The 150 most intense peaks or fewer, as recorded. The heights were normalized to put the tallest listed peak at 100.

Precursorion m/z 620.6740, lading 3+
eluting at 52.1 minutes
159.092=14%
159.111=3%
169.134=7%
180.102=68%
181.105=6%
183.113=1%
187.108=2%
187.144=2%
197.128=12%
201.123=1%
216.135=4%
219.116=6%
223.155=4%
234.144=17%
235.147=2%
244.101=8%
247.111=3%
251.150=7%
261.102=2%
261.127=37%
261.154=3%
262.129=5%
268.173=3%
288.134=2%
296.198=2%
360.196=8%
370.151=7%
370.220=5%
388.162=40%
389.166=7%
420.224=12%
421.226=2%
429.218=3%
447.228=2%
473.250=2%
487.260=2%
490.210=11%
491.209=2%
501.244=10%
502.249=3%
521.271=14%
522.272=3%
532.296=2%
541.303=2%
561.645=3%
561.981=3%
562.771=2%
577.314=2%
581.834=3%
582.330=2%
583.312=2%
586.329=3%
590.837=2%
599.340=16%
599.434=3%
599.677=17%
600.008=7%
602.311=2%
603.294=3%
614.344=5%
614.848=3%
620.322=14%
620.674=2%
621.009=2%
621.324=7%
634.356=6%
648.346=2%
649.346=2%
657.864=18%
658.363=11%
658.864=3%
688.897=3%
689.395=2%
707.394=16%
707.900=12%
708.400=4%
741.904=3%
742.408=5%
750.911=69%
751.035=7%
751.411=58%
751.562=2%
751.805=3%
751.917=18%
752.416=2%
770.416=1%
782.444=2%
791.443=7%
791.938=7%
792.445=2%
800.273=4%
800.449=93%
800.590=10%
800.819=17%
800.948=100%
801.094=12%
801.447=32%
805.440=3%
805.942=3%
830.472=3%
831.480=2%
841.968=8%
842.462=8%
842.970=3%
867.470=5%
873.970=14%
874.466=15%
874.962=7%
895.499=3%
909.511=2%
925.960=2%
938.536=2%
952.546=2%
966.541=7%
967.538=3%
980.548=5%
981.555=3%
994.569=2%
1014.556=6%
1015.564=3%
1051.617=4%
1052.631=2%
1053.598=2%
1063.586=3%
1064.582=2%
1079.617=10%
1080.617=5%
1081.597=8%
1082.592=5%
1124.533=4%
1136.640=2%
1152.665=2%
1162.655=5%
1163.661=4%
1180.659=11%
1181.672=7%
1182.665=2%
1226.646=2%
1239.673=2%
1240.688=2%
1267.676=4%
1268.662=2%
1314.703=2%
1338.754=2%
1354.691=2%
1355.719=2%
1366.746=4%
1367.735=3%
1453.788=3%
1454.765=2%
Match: LM[Oxidation]VSVSGRPSPVITWSK
Confidence: very high
Modifications: oxidation on M2
Precursor mass error: +1.4 ppm
Explained intensity: 64%
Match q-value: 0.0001
Order not fixed by the main ion series: G7-R8, P9-S10, P11-V12, S16-K17
Ions assigned: immonium W (159.092), int VS-CO (159.111), int VS (187.108), b2-CH4SO (197.128), y2-H2O (216.135), int M[Oxidation]V-CO (219.116), y2 (234.144), y2 M+1 (235.147), int M[Oxidation]V (247.111), b2 (261.127), b2 M+1 (262.129), int TW (288.134), b3-CH4SO (296.198), b3 (360.196), y3 (420.224), y3 M+1 (421.226), b4-H2O (429.218), b4 (447.228), y4 (521.271), y4 M+1 (522.272), y10-NH3++ (577.314), prec-CH4SO+++ (599.340), prec-CH4SO+++ M+1 (599.677), prec-CH4SO+++ M+2 (600.008), y11++ (614.344), y11++ M+1 (614.848), prec+++ (620.674), prec+++ M+1 (621.009), y5 (634.356), y12++ (657.864), y12++ M+1 (658.363), y12++ M+2 (658.864), y13++ (707.394), y13++ M+1 (707.900), y13++ M+2 (708.400), y14-H2O++ (741.904), y14-NH3++ (742.408), y14++ (750.911), y14++ M+1 (751.411), y14++ M+2 (751.917), y14++ M+3 (752.416), y15-H2O++ (791.443), y15-H2O++ M+1 (791.938), y15-H2O++ M+2 (792.445), y15++ (800.449), y15++ M+1 (800.948), y15++ M+2 (801.447), b15-NH3++ (805.440), b15-NH3++ M+1 (805.942), y7 (830.472), y7 M+1 (831.480), y16-CH4SO++ (841.968), y16-CH4SO++ M+1 (842.462), y16-CH4SO++ M+2 (842.970), y16++ (873.970), y16++ M+1 (874.466), y16++ M+2 (874.962), b10-CH4SO (966.541), b10-CH4SO M+1 (967.538), y9 (1014.556), y9 M+1 (1015.564), b11-CH4SO (1063.586), b11-CH4SO M+1 (1064.582), y10-H2O (1152.665), b12-CH4SO (1162.655), b12-CH4SO M+1 (1163.661), b12 (1226.646), y12 (1314.703)

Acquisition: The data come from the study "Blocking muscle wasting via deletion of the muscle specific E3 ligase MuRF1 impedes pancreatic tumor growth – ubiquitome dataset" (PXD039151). Taxonomy: Mus musculus. Digestion was done with trypsin. Spectra from Orbitrap Fusion Lumos, fragmentation method HCD.